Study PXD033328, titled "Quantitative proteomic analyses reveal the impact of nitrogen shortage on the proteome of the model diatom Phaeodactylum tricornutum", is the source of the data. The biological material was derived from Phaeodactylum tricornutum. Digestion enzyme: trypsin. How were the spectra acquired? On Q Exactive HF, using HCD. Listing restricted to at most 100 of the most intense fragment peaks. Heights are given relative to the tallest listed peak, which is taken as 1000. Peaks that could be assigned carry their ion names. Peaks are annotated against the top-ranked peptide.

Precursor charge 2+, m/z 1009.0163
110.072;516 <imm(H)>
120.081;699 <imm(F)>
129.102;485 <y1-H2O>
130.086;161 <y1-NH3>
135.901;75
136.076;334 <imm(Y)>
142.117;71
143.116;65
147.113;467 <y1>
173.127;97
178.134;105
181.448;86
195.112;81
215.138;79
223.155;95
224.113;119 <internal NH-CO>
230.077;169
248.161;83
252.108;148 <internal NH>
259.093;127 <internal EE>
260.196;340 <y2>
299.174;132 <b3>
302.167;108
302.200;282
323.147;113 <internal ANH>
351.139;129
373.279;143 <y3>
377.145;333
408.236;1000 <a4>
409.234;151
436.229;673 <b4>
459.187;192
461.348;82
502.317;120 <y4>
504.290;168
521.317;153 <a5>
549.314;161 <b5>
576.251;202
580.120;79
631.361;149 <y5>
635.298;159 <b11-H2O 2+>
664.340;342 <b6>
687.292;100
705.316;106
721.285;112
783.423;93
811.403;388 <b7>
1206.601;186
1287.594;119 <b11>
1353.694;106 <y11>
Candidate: IANHIDFPDYTVEELLK, probability 0.99
Modified residues: none | Precursor mass error: -1.2 ppm | Bonds covered: 11 of 16 | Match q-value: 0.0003 | Protein match: Rubisco expression protein (cbbX, A0A6B9XT36) | Position in protein: 190-206 | Protein's organism: Phaeodactylum tricornutum | Neutral mass: 2016.018 Da | Order taken from the database: I1-N3, P8-T11